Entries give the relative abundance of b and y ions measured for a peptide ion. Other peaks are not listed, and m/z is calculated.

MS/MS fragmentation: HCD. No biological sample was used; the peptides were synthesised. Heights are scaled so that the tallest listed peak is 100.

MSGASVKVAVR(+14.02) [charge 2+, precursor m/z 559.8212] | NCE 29
189.1346 | 31 (y1)
219.0798 | 7 (b2)
276.1013 | 18 (b3)
347.1384 | 12 (b4)
359.2401 | 14 (y3)
386.7556 | 21 (y7^2)
422.2742 | 13 (y8^2)
450.7849 | 68 (y9^2)
458.3085 | 33 (y4)
494.3009 | 100 (y10^2)
586.4035 | 57 (y5)
661.3338 | 5 (b7)
685.4719 | 28 (y6)
772.5040 | 53 (y7)
900.5625 | 34 (y9)
930.5077 | 7 (b10)
987.5945 | 30 (y10)

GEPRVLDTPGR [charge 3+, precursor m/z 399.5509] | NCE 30
165.1002 | 6 (y3^2)
175.1190 | 17 (y1)
187.0713 | 14 (b2)
232.1404 | 4 (y2)
329.1932 | 21 (y3)
430.2408 | 24 (y4)
440.2252 | 2 (b4)
457.2643 | 2 (y8^2)
505.7907 | 100 (y9^2)
539.2936 | 3 (b5)
545.2678 | 8 (y5)
658.3519 | 2 (y6)
757.4203 | 6 (y7)
767.4046 | 4 (b7)

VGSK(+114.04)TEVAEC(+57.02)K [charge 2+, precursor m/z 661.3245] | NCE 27
147.1128 | 12 (y1)
157.0972 | 7 (b2)
244.1292 | 4 (b3)
307.1435 | 63 (y2)
436.1860 | 28 (y3)
486.2671 | 20 (b4)
507.2232 | 66 (y4)
539.7635 | 33 (y8^2)
583.2795 | 94 (y9^2)
587.3148 | 13 (b5)
606.2916 | 30 (y5)
611.7902 | 85 (y10^2)
716.3574 | 18 (b6)
735.3342 | 35 (y6)
815.4258 | 28 (b7)
836.3818 | 100 (y7)
886.4629 | 19 (b8)
1015.5055 | 27 (b9)
1078.5198 | 13 (y8)
1165.5518 | 11 (y9)
1175.5361 | 8 (b10)
1222.5732 | 13 (y10)

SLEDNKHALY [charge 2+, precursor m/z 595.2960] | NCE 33
182.0812 | 33 (y1)
201.1234 | 100 (b2)
295.1652 | 33 (y2)
330.1660 | 11 (b3)
373.2032 | 3 (y6^2)
412.6985 | 59 (b7^2)
430.7167 | 6 (y7^2)
445.1929 | 5 (b4)
448.2170 | 69 (b8^2)
495.2380 | 26 (y8^2)
503.2613 | 39 (y4)
504.7591 | 20 (b9^2)
551.7800 | 15 (y9^2)
559.2358 | 2 (b5)
631.3562 | 9 (y5)
687.3308 | 4 (b6)
745.3992 | 14 (y6)
824.3897 | 6 (b7)
860.4261 | 30 (y7)
895.4268 | 36 (b8)
989.4687 | 52 (y8)
1008.5109 | 5 (b9)

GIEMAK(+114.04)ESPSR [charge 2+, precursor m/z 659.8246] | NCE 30
171.1128 | 50 (b2)
175.1190 | 11 (y1)
262.1510 | 5 (y2)
300.1554 | 53 (b3)
359.2037 | 47 (y3)
409.2118 | 16 (y6^2)
431.1959 | 8 (b4)
444.7303 | 20 (y7^2)
446.2358 | 60 (y4)
502.2330 | 10 (b5)
510.2506 | 34 (y8^2)
574.7719 | 28 (y9^2)
575.2784 | 90 (y5)
631.3139 | 16 (y10^2)
744.3709 | 10 (b6)
817.4163 | 77 (y6)
873.4135 | 7 (b7)
888.4534 | 100 (y7)
960.4455 | 7 (b8)
1019.4938 | 69 (y8)
1148.5365 | 50 (y9)

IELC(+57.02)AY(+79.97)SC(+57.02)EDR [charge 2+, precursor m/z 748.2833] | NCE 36
175.1190 | 68 (y1)
243.1339 | 100 (b2)
290.1459 | 18 (y2)
419.1885 | 6 (y3)
570.6779 | 9 (y8^2)
579.2191 | 7 (y4)
666.2512 | 37 (y5)
909.2808 | 44 (y6)
980.3179 | 73 (y7)
1140.3486 | 25 (y8)
1253.4326 | 25 (y9)

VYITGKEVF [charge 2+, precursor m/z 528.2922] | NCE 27
166.0863 | 30 (y1)
263.1390 | 91 (b2)
265.1547 | 3 (y2)
376.2231 | 10 (b3)
396.2185 | 2 (b7^2)
397.2263 | 7 (y7^2)
477.2708 | 5 (b4)
478.7580 | 2 (y8^2)
522.2922 | 4 (y4)
579.3137 | 29 (y5)
680.3614 | 72 (y6)
791.4298 | 23 (b7)
793.4454 | 100 (y7)
890.4982 | 21 (b8)
956.5088 | 18 (y8)

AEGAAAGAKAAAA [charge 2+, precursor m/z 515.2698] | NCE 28
161.0921 | 32 (y2)
201.0870 | 76 (b2)
232.1292 | 3 (y3)
258.1085 | 71 (b3)
303.1663 | 2 (y4)
329.1456 | 50 (b4)
351.2007 | 5 (y9^2)
386.7192 | 1 (y10^2)
399.7089 | 10 (b10^2)
400.1827 | 34 (b5)
415.2299 | 3 (y11^2)
431.2613 | 15 (y5)
435.2274 | 13 (b11^2)
470.7460 | 6 (b12^2)
471.2198 | 20 (b6)
479.7513 | 3 (y12^2)
502.2984 | 14 (y6)
528.2413 | 5 (b7)
559.3198 | 100 (y7)
599.2784 | 5 (b8)
630.3569 | 92 (y8)
701.3940 | 79 (y9)
727.3734 | 3 (b9)
772.4312 | 11 (y10)
798.4105 | 11 (b10)
829.4526 | 64 (y11)
869.4476 | 30 (b11)
940.4847 | 7 (b12)
958.4952 | 1 (y12)

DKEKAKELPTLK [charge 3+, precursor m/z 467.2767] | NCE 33
147.1128 | 100 (y1)
229.6523 | 26 (y4^2)
244.1292 | 20 (b2)
260.1969 | 29 (y2)
286.1943 | 3 (y5^2)
286.6556 | 2 (b5^2)
350.7030 | 25 (b6^2)
361.2445 | 14 (y3)
373.1718 | 17 (b3)
414.7631 | 12 (y7^2)
450.2816 | 7 (y8^2)
458.2973 | 94 (y4)
471.7664 | 36 (b8^2)
501.2667 | 6 (b4)
514.3292 | 15 (y9^2)
520.2928 | 6 (b9^2)
570.8166 | 25 (b10^2)
571.3813 | 19 (y5)
572.3038 | 6 (b5)
578.8505 | 51 (y10^2)
627.3586 | 12 (b11^2)
642.8979 | 4 (y11^2)
700.4240 | 26 (y6)
828.5189 | 5 (y7)
829.4414 | 3 (b7)
899.5560 | 5 (y8)
942.5255 | 7 (b8)

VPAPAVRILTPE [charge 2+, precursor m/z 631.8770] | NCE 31
148.0604 | 1 (y1)
197.1284 | 35 (b2)
245.1132 | 100 (y2)
268.1656 | 22 (b3)
346.1609 | 16 (y3)
365.2183 | 2 (b4)
402.7581 | 1 (b8^2)
436.2554 | 2 (b5)
459.2449 | 8 (y4)
498.2979 | 33 (y9^2)
509.8240 | 4 (b10^2)
533.8164 | 3 (y10^2)
582.3428 | 19 (y11^2)
728.4301 | 4 (y6)
804.5090 | 2 (b8)
827.4985 | 4 (y7)
898.5356 | 6 (y8)
917.5931 | 7 (b9)
995.5884 | 65 (y9)
1018.6407 | 22 (b10)
1066.6255 | 27 (y10)
1163.6783 | 7 (y11)

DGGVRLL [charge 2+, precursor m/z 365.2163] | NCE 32
132.1019 | 29 (y1)
173.0557 | 34 (b2)
230.0771 | 8 (b3)
245.1860 | 7 (y2)
250.6814 | 5 (y4^2)
401.2871 | 75 (y3)
485.2467 | 9 (b5)
500.3555 | 42 (y4)
557.3770 | 100 (y5)
614.3984 | 90 (y6)

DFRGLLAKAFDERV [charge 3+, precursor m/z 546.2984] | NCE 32
263.1026 | 2 (b2)
274.1874 | 7 (y2)
295.1583 | 1 (b5^2)
333.1663 | 2 (y5^2)
351.7003 | 2 (b6^2)
368.6848 | 2 (y6^2)
387.2189 | 1 (b7^2)
403.2299 | 70 (y3)
419.2037 | 5 (b3)
432.7323 | 20 (y7^2)
451.2664 | 3 (b8^2)
468.2509 | 7 (y8^2)
476.2252 | 1 (b4)
486.7849 | 36 (b9^2)
518.2569 | 30 (y4)
524.7929 | 2 (y9^2)
560.3191 | 12 (b10^2)
589.3093 | 22 (b5)
609.8457 | 3 (y11^2)
617.8326 | 25 (b11^2)
665.3253 | 64 (y5)
702.3933 | 43 (b6)
736.3624 | 100 (y6)
773.4304 | 76 (b7)
864.4574 | 13 (y7)
901.5254 | 12 (b8)
935.4945 | 5 (y8)